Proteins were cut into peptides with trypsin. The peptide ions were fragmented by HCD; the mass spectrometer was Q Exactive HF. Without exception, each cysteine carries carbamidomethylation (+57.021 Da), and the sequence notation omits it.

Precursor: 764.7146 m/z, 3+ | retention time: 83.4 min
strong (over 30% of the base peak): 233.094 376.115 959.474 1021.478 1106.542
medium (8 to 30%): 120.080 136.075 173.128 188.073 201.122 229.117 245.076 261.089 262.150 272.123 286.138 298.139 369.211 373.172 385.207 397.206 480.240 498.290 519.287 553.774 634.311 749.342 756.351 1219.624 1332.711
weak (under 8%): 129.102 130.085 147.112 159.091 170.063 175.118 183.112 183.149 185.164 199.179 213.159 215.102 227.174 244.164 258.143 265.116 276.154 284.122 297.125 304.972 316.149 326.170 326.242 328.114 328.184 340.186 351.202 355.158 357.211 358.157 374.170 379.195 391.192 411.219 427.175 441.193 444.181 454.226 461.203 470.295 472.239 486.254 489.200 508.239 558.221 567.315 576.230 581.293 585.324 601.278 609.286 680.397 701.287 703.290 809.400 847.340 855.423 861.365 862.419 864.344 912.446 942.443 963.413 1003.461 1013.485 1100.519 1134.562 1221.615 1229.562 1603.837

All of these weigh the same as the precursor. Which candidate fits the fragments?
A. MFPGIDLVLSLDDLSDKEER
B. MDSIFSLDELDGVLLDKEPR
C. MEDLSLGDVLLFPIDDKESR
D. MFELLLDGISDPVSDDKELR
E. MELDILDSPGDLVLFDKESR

The answer is C.

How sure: very high
What each peak is: 120.08 = imm. F, 173.13 = internal LS-CO, 175.12 = y1+, 183.11 = internal LS-H2O, 185.16 = internal VL-CO, 199.18 = internal LL-CO, 201.12 = internal LS, 213.16 = internal VL, 215.10 = internal DV, 227.17 = internal LL, 229.12 = internal DL, 233.09 = a2+, 245.08 = internal ED, 258.14 = internal KE, 261.09 = b2+, 262.15 = y2+, 272.12 = internal GDV, 286.14 = internal LGD, 298.14 = internal DLS-H2O, 316.15 = internal DLS, 326.17 = internal PID, 326.24 = internal VLL, 328.18 = internal DVL, 355.16 = internal DKE-H2O, 358.16 = internal EDL, 373.17 = internal DKE, 374.17 = y3-NH3+, 376.12 = b3+, 385.21 = internal LGDV, 391.19 = y3+, 441.19 = internal PIDD, 461.20 = a4+, 472.24 = internal IDDK, 480.24 = y8++, 489.20 = b4+, 519.29 = y4+, 553.77 = y9++, 558.22 = b5-H2O+, 576.23 = b5+, 634.31 = y5+, 749.34 = y6+, 861.37 = b8+, 862.42 = y7+, 942.44 = y8-NH3+, 959.47 = y8+, 1106.54 = y9+, 1219.62 = y10+, 1332.71 = y11+, 1603.84 = y14+
Further peaks fit a co-eluting peptide: WGEAGAEYVVESTGVFTTMEK, charge 3, m/z 764.35; its peaks: 147.11 = y1+, 276.15 = y2+, 508.24 = y4+, 609.29 = y5+, 701.29 = b7+, 756.35 = y6+, 855.42 = y7+, 864.34 = b8+, 912.45 = y8+, 963.41 = b9+, 1100.52 = y10+, 1229.56 = y11+